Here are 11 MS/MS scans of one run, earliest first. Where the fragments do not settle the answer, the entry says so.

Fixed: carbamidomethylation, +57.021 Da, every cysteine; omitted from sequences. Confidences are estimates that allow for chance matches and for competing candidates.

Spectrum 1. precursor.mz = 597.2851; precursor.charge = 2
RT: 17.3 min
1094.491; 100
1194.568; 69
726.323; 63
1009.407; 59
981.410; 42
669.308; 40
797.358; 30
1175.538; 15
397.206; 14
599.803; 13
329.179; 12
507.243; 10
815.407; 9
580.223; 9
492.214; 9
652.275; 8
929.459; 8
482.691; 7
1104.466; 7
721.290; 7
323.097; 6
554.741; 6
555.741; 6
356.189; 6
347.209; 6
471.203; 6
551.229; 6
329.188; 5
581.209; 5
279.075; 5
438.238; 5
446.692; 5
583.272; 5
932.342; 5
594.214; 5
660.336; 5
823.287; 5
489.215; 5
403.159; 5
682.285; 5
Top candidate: VLS[Dehydrated]DAGYCQAK (50%); or VLSD[Dehydrated]AGYCQAK (35%)
The doubt is over which residue is modified.
Peaks accounted for for the leading candidate:
y10 1094.491
y6 726.323
y9 981.410
y5 669.308
y7 797.358
b4 397.206
y3-17 329.179
y5-17 652.275
y9-17^2 482.691
y4-17 489.215

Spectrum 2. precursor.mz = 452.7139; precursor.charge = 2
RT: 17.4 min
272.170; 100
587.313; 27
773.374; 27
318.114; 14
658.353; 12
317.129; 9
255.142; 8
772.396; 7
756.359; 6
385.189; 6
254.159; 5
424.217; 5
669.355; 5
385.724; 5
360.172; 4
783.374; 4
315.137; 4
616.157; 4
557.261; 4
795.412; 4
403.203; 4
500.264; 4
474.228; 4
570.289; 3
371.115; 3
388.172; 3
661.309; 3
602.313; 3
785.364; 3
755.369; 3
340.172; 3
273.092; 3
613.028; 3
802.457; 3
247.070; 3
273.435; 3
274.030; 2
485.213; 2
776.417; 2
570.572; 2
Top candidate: MN[Deamidated]ALSDPR (98%)
Peaks accounted for:
y2 272.170
y5 587.313
y7 773.374
b3 318.114
y6 658.353
y2-17 255.142
y7-17 756.359
y2-18 254.159
y4 474.228
y5-17 570.289
y7-18 755.369
b2 247.070

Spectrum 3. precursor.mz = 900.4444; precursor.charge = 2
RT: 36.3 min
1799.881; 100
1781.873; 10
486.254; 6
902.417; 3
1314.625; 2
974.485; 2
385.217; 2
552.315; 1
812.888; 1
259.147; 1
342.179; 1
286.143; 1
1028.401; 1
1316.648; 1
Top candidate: EVKEPGEGSTAYTYIR (60%); or something else (40%)
Peaks accounted for:
p 1799.881
b4 486.254
y12 1314.625
y8 974.485
y4 552.315

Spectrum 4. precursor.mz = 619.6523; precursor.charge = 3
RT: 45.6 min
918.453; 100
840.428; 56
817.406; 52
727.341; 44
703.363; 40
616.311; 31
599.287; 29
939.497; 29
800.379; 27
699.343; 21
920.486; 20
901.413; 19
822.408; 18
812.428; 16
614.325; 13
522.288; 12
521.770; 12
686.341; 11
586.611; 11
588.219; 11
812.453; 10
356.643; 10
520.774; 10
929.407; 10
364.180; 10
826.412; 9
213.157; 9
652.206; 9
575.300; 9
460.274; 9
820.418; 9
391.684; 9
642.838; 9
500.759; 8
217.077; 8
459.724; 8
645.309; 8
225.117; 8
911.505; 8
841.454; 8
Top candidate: [Glu->pyro-Glu]-ELMKDQLVTNQDEALK (65%); or something else (35%)
Peaks accounted for:
y8 918.453
b7 840.428
y7 817.406
b6 727.341
y6 703.363
b5 599.287
b8 939.497
y7-17 800.379
b12^2 699.343
y8-17 901.413
b7-18 822.408
a7 812.428
y6-17 686.341
b9^2 520.774
b6^2 364.180
y5 575.300
y4 460.274
y9-17^2 500.759
y8^2 459.724
a8 911.505

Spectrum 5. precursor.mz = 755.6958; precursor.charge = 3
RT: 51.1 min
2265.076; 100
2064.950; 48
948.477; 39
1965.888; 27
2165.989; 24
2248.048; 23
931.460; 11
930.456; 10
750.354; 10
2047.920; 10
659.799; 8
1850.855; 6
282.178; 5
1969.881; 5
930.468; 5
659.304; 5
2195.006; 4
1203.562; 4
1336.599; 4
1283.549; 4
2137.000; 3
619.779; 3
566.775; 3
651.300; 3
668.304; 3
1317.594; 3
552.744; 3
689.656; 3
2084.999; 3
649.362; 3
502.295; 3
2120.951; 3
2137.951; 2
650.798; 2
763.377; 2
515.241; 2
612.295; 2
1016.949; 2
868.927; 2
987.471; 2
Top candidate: VTVDDTNKNFS[Dehydrated]NPSDFNLQK (30%); or something else (70%)
Peaks accounted for:
p 2265.076
y18 2064.950
y8 948.477
y17 1965.888
y19 2165.989
y8-17 931.460
y18-17 2047.920
y16 1850.855
b3-18 282.178
y8-18 930.468
b12^2 659.304
b11 1203.562
b12-17^2 iso1 651.300
b12 1317.594
y5 649.362
y4 502.295
b12-17^2 650.798
b9 987.471

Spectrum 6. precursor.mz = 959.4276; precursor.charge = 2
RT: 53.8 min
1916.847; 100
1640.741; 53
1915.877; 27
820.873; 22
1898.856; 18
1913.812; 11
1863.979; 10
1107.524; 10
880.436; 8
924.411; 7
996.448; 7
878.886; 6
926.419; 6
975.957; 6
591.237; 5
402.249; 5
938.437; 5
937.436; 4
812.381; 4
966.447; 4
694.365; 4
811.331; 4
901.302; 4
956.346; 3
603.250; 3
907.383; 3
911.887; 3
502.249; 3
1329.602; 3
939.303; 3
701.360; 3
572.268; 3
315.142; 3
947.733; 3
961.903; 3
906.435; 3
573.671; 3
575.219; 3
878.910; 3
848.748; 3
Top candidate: YNPDTGYLN[Deamidated]GEQYNIR (35%); or YNPDTGYLNGEQ[Deamidated]YNIR (5%); or something else (60%)
The doubt is over which residue is modified.
Peaks accounted for for the leading candidate:
y14 1640.741
y14^2 820.873
y9 1107.524
b8 924.411
b5 591.237
y3 402.249
y14-17^2 812.381
b7 811.331
b8-17 907.383

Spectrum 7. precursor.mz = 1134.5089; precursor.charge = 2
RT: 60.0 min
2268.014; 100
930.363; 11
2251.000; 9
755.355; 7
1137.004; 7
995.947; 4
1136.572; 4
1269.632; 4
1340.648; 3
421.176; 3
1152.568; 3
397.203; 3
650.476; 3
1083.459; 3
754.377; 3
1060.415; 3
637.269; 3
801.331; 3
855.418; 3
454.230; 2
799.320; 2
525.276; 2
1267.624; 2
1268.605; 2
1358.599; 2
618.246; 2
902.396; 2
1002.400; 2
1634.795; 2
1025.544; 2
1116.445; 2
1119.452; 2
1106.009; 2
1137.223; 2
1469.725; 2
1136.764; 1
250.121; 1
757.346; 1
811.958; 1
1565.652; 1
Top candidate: NYTQEYMADQLGVTQ[Deamidated]AGYSK (70%); or NYTQEYMADQ[Deamidated]LGVTQAGYSK (10%); or something else (20%)
The doubt is over which residue is modified.
Peaks accounted for for the leading candidate:
p 2268.014
b7 930.363
y7 755.355
y18^2 995.947
y11 1152.568
y3 397.203
y4 454.230
b6 799.320
y5 525.276
y12 1267.624
b5-18 618.246
b9 1116.445
a2 250.121

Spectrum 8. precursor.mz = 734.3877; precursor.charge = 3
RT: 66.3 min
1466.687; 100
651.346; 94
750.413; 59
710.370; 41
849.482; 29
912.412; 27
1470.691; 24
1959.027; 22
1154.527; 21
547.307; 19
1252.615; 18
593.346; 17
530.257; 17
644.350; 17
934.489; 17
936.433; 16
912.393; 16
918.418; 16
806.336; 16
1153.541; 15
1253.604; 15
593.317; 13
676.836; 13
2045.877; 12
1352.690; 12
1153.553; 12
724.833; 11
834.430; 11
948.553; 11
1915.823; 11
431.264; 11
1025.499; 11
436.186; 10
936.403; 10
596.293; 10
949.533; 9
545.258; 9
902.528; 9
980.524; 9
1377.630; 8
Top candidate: LQPESQNLN[Deamidated]EVVVVGYGVQK (30%); or LQPESQN[Deamidated]LNEVVVVGYGVQK (25%); or LQPESQ[Deamidated]NLNEVVVVGYGVQK (15%); or LQ[Deamidated]PESQNLNEVVVVGYGVQK (10%); or something else (20%)
The doubt is over which residue is modified.
Peaks accounted for for the leading candidate:
y6 651.346
y7 750.413
y8 849.482
b10 1154.527
b11 1253.604
b12 1352.690
y9 948.553
y4 431.264
b9 1025.499
y18^2 980.524

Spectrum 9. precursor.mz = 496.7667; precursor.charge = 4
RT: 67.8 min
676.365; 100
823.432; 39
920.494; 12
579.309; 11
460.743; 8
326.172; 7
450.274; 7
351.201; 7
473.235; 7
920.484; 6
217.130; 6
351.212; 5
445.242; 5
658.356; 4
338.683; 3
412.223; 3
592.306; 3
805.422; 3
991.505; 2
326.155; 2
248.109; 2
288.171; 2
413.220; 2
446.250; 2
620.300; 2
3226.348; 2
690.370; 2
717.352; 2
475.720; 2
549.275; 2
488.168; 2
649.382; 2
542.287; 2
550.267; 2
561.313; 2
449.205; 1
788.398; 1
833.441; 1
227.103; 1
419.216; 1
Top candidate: VSFTLTLDNAPFTEGNKK picked at isotope +2 (60%); or something else (40%)
Peaks accounted for:
y6 676.365
y7 823.432
y8^2 460.743
y8 920.484
y6-18 658.356
y6^2 338.683
y7^2 412.223
y7-18 805.422
b9 991.505

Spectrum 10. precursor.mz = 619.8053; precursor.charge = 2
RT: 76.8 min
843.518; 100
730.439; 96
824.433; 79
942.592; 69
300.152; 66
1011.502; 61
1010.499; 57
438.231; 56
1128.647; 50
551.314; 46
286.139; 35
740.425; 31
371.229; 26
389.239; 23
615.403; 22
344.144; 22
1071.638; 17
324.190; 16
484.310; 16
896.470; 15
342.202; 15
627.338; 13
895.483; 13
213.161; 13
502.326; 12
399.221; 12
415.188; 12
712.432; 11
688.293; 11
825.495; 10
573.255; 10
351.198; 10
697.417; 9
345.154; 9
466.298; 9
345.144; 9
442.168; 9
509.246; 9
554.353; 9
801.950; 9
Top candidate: N[Deamidated]IDASWLSFGK (98%)
Peaks accounted for:
y7 824.433
y9 iso1 1011.502
y9 1010.499
y4 438.231
y5 551.314
b3 344.144
y8 895.483
b4 415.188
b6 688.293
y3 351.198
ASW internal 345.154

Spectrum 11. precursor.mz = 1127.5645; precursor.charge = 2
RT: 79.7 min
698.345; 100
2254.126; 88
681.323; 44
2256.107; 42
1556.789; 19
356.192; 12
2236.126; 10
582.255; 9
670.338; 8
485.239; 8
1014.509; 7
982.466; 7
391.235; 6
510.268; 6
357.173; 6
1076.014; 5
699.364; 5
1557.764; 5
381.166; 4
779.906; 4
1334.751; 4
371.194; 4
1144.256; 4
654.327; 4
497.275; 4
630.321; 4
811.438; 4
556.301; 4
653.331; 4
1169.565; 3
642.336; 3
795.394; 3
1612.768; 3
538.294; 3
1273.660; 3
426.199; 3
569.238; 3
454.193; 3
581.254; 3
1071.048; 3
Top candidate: NLQENVPGEFPFASGLYPFK (90%)
Termini: one end was not made by the enzyme
Peaks accounted for:
b6 698.345
p 2254.126
b6-17 681.323
y14 1556.789
b3 356.192
b5-17 582.255
b4 485.239
y3 391.235
LQE internal 371.194
y7 811.438
b7 795.394
y11 1273.660

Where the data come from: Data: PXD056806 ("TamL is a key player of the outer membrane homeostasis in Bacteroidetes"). The sample was obtained from Flavobacterium johnsoniae. Sample details: medium: CYE medium. The proteins underwent trypsin digestion. Instrument | timsTOF Pro.